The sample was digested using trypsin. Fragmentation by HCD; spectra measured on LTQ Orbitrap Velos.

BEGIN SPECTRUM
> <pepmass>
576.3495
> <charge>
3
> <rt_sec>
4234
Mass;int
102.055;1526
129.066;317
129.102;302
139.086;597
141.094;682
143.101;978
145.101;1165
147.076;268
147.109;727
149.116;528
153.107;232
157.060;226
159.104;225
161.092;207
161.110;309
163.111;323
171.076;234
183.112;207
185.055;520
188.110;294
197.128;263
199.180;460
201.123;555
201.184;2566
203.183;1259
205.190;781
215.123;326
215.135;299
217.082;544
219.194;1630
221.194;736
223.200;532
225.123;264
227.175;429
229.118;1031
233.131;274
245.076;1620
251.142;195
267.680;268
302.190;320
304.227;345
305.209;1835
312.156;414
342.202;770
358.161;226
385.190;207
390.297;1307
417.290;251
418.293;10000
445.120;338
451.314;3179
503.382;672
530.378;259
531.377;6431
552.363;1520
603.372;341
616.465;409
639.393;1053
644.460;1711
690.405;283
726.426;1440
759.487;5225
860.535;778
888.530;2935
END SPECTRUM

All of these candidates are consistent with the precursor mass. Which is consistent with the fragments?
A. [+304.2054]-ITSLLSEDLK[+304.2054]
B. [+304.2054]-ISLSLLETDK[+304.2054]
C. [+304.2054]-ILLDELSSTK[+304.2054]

Candidate C.

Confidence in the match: 99%
Labelled peaks: 418.293 = b1, 531.377 = b2, 759.487 = b4, 451.314 = y1, 888.530 = b5, 305.209 = tag ion, 644.460 = b3, 245.076 = internal DE, 102.055 = imm. E, 552.363 = y2, 726.426 = y4, 390.297 = a1, 639.393 = y3, 229.118 = internal LD, 860.535 = a5, 342.202 = internal LLD, 503.382 = a2, 201.123 = internal LS, 217.082 = internal DE-CO, 199.180 = internal LL-CO, 227.175 = internal LL, 616.465 = a3, 267.680 = y2-H2O++, 358.161 = internal LDE, 183.112 = internal LS-H2O